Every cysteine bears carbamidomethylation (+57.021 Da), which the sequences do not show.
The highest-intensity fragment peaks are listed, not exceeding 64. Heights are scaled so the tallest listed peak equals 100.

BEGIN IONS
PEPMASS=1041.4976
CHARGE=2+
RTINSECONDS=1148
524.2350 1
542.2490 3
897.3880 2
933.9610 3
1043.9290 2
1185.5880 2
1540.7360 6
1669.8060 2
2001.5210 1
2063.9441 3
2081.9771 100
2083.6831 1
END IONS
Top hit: ESPVEPEEPQADGM[Oxidation]VPVQK
Confidence: possible, 55%
Measured neutral mass: 2080.981 Da
Marked peaks: 524.24 = b5-H2O; 542.25 = b5; 897.39 = b8; 1185.59 = y11; 1540.74 = y14; 2081.98 = prec

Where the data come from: Taxonomy: Phytophthora nicotianae. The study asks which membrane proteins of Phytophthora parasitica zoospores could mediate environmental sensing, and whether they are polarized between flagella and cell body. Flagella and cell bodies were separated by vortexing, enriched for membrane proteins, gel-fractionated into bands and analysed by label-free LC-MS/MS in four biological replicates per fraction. Sample details: material: zoospore flagella membrane fraction; time: zoospore stage; medium: V8 liquid medium, then 2% water agar for 7 days, zoospores released in water; extract: membrane-enriched (Mem-PER), SDS-PAGE gel band in-gel tryptic digest. Enzyme used for proteolysis: trypsin. The mass spectrometer was timsTOF Pro.